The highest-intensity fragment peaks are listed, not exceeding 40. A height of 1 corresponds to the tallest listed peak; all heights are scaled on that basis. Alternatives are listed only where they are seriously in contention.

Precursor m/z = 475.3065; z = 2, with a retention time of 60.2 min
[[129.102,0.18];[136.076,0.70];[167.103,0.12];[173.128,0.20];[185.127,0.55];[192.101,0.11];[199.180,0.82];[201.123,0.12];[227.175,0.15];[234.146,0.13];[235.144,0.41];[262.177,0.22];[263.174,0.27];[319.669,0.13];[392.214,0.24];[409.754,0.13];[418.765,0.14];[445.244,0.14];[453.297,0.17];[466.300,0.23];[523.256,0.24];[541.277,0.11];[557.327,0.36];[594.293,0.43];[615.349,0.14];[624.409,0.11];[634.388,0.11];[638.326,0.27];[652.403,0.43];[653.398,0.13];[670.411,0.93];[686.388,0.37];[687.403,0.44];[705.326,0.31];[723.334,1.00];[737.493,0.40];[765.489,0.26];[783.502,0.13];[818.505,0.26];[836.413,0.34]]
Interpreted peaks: 185.127 [y1 +R(+10)] | 557.327 [y5] | 670.411 [y6 +L] | 418.765 [y7²⁺ +R(+10)] | 652.403 [b6] | 765.489 [b7 +L] | 818.505 [y7-H2O] | 409.754 [y7-H2O²⁺] | 263.174 [b2-NH3] | 634.388 [b6-H2O] | 624.409 [a6] | 737.493 [a7] | 466.300 [prec-H2O²⁺]
ID: LR(+10)LTASLR(+10) [0.99]
Mods: a heavy SILAC label on R2 and a heavy SILAC label on R8 | Molecular formula: C28[13C]12H76N6[15N]8O11 | Calculated mass: 948.5983 Da | Intensity explained: 35% | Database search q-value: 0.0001

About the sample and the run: Digestion was done with trypsin. The spectra come from Orbitrap Fusion, and fragmentation was by HCD.